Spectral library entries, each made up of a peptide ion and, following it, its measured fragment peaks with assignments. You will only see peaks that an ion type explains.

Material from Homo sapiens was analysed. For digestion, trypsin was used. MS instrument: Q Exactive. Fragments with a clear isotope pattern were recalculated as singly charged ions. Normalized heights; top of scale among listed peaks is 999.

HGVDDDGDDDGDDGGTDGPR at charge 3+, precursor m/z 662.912
145.06 <82> "int DG-28"
173.06 <264> "int DG"
175.12 <94> "y1"
195.09 <225> "b2"
203.07 <51> "int DD-28"
216.10 <38> "int GGT"
231.06 <241> "int DD"
276.15 <68> "b3-18"
288.08 <210> "int DDG"
294.16 <66> "b3"
312.17 <56> "y3-17"
320.12 <52> "b6^2"
329.19 <999> "y3"
346.09 <45> "int DDD"
403.11 <72> "int DDDG"
409.18 <240> "b4"
444.22 <190> "y4"
524.21 <301> "b5"
545.27 <201> "y5"
598.20 <58> "b12-18^2"
602.29 <238> "y6"
639.24 <289> "b6"
659.31 <684> "y7"
696.26 <253> "b7"
756.32 <75> "y8-18"
774.34 <487> "y8"
811.28 <374> "b8"
889.37 <77> "y9"
926.32 <254> "b9"
946.39 <208> "y10"
1041.34 <83> "b10"
Estimated confidence: almost certain, 99%